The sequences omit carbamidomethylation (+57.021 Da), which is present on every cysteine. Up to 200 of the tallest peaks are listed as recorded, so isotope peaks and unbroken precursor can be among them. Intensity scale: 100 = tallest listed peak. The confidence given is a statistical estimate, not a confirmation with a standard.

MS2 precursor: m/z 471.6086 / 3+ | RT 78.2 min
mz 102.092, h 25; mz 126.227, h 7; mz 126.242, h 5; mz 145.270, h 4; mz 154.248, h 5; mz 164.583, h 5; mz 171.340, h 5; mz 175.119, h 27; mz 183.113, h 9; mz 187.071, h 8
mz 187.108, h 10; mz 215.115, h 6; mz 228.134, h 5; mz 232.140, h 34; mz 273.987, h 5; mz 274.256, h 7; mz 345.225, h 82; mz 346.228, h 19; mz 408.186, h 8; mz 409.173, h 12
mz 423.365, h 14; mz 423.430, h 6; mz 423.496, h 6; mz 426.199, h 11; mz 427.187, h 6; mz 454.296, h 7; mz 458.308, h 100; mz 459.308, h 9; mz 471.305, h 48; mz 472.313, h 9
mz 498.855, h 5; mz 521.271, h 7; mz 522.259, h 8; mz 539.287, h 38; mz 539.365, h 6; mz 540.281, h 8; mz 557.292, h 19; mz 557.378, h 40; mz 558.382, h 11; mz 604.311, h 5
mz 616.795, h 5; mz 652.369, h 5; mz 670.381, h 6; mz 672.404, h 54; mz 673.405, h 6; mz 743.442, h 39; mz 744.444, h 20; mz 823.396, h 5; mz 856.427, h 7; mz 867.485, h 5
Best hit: QVESLIADVLLGR, probability 99%
Modifications: none; Calculated monoisotopic mass: 1411.8035 Da; Error: +0.3 ppm; Source protein: Fat-body protein 1 (Fbp1, Q04691); Taxon: Drosophila melanogaster; Neutral mass: 1411.804 Da
Peaks accounted for: 175.119 y1, 232.140 y2, 345.225 y3, 458.308 y4, 557.378 y5, 672.404 y6, 743.442 y7, 228.134 b2, 557.292 b5, 670.381 b6, 215.115 y2-NH3, 426.199 b4-H2O, 427.187 b4-NH3, 539.287 b5-H2O, 652.369 b6-H2O, 187.071 internal-AD, 346.228 y3 M+1, 459.308 y4 M+1, 558.382 y5 M+1, 673.405 y6 M+1, 744.444 y7 M+1

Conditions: Taxon: Drosophila melanogaster. Sample details: material: flight muscle. Protein cleavage by trypsin. The fragmentation method was HCD, and the measurements were made on Q Exactive HF.